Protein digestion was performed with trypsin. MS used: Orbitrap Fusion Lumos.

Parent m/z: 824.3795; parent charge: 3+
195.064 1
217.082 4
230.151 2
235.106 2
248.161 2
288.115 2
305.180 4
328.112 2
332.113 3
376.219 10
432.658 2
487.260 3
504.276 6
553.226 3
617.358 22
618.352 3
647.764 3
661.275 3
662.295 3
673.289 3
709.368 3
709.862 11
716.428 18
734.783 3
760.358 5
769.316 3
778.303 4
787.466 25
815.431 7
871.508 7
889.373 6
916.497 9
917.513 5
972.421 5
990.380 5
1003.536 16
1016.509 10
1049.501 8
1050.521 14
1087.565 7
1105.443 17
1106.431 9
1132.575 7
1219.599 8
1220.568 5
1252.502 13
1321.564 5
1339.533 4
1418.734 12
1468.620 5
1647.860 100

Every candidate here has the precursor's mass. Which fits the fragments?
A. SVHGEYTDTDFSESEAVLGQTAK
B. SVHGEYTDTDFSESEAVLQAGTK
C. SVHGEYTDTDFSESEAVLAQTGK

Final answer: B, SVHGEYTDTDFSESEAVLQAGTK.

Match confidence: firm, 99%
Peak labels:
217.082,int TD
230.151,y(2)-H2O
235.106,int FS
248.161,y(2)
288.115,int SEA
305.180,y(3)
376.219,y(4)
487.260,y(5)-NH3
504.276,y(5)
553.226,b(10)++
617.358,y(6)
661.275,b(12)-H2O++
673.289,b(6)
716.428,y(7)
734.783,b(13)++
769.316,b(14)-H2O++
778.303,b(14)++
787.466,y(8)
889.373,b(8)
916.497,y(9)
972.421,b(9)-H2O
1003.536,y(10)
1105.443,b(10)
1132.575,y(11)
1219.599,y(12)
1252.502,b(11)
1339.533,b(12)